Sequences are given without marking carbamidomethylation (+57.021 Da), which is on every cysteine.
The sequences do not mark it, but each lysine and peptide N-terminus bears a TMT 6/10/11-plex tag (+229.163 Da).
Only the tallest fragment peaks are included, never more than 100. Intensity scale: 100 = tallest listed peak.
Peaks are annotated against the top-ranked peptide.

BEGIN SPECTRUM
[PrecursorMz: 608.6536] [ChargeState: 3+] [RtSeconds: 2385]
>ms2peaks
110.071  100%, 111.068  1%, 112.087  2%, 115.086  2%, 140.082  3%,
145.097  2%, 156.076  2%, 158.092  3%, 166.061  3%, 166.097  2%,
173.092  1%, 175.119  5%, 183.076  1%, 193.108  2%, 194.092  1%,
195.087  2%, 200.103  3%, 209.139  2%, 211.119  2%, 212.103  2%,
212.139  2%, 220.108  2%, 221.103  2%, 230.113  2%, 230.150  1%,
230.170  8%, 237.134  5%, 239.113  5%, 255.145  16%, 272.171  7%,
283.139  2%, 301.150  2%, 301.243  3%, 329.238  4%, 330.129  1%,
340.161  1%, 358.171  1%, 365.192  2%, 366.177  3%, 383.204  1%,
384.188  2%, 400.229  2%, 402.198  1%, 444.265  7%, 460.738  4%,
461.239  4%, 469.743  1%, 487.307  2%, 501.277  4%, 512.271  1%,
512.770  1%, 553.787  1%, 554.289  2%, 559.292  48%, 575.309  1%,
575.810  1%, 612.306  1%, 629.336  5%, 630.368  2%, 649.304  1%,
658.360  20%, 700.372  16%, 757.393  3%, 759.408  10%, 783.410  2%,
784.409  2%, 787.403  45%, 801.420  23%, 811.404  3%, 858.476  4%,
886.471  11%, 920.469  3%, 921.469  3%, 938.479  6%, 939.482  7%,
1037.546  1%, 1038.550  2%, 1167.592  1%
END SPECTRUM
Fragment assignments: y1 = 175.119; y2 = 272.171; y3 = 400.229; y4 = 501.277; y5 = 629.336; y6 = 700.372; y7 = 801.420; y8 = 938.479; y8++ = 469.743; y9 = 1037.546; b1 = 329.238; b2 = 444.265; b3 = 559.292; b4 = 658.360; b5 = 787.403; b6 = 886.471; b7++ = 512.271; y1-NH3 = 158.092; y2-NH3 = 255.145; y3-NH3 = 383.204; y5-NH3 = 612.306; y7-H2O = 783.410; y8-H2O = 920.469; y8-H2O++ = 460.738; b8-H2O++ = 553.787; a1 = 301.243; a4 = 630.368; a5 = 759.408; a6 = 858.476; internal TA-CO = 145.097; internal TA = 173.092; internal AQ = 200.103; internal VH-CO = 209.139; internal HT-CO = 211.119; internal QT-H2O = 212.103; internal HT-H2O = 221.103; internal QT = 230.113; internal VH = 237.134; internal HT = 239.113; internal TAQ-H2O = 283.139; internal TAQ = 301.150; internal DDV = 330.129; internal QTQ-H2O = 340.161; internal QTQ = 358.171; internal EVH = 366.177; internal TAQT = 402.198; immonium H = 110.071; immonium R-NH3 = 112.087; cleaved tag = 230.170; y8-H2O++ iso1 = 461.239; b7++ iso1 = 512.770; y8-H2O iso1 = 921.469; y8 iso1 = 939.482
Best hit: VDDVEVHTAQTQPR, probability 99%
Formula: C74[13C]4H127N22[15N]O27
Theoretical neutral mass: 1822.9376 Da
Precursor error: +0.7 ppm
Cleavage: one end was not made by the enzyme
Stretches of unproven order: none

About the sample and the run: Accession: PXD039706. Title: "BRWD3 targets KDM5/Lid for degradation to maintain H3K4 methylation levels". In terms of species, the sample is from Drosophila melanogaster. Recorded for this sample: material: embryos; time: 18-24 h after egg laying; extract: anti-HA immunoprecipitation; mixed conditions: BRWD3-HA IP and Oregon-R control IP, 3 replicates each. Proteins were proteolysed with trypsin. Instrument and fragmentation method: Orbitrap Fusion, HCD.